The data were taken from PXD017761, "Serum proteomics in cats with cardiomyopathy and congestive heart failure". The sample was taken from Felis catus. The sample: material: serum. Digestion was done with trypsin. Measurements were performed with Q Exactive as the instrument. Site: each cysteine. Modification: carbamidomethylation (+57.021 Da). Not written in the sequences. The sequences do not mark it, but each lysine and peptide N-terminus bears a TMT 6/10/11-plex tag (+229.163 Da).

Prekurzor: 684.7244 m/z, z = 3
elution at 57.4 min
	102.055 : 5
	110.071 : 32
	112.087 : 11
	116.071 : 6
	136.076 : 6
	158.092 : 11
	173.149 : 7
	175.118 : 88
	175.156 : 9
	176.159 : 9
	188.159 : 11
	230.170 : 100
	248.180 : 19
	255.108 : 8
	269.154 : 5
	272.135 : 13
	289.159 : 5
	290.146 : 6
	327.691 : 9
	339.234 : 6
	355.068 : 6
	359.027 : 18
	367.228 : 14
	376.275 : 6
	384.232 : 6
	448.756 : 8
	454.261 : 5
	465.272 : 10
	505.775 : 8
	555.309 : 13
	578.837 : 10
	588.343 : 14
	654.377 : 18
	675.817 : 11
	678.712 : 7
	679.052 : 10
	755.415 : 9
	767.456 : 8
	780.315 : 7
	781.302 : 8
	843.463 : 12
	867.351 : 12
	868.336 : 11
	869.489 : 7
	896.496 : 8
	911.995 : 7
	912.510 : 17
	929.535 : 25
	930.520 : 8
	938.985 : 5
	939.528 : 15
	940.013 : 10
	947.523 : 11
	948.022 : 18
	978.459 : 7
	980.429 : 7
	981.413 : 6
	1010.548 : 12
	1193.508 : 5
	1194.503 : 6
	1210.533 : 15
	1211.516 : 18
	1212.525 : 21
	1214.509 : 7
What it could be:
1) HSTVLENLPNKADR (0.99)
Modifications: only the fixed ones
Chemical formula: C83[13C]8H152N24[15N]2O27
Precursor mass error: -0.8 ppm
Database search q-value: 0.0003
Protein: Serotransferrin (TF, A0ABI7XZV6)
Residues: 231-244
Species: Felis catus
Explained peaks:
- 175.118: y1
- 290.146: y2
- 929.535: y6
- 465.272: y6++
- 578.837: y8++
- 843.463: y13++
- 367.228: b1
- 454.261: b2
- 555.309: b3
- 654.377: b4
- 327.691: b4++
- 767.456: b5
- 384.232: b5++
- 896.496: b6
- 448.756: b6++
- 1010.548: b7
- 505.775: b7++
- 939.528: b13++
- 158.092: y1-NH3
- 272.135: y2-H2O
- 912.510: y6-NH3
- 269.154: b3-H2O++
- 930.520: b13-H2O++
- 339.234: a1
- 679.052: prec-NH3+++
- 102.055: immonium E
- 110.071: immonium H
- 112.087: immonium R-NH3
- 230.170: cleaved tag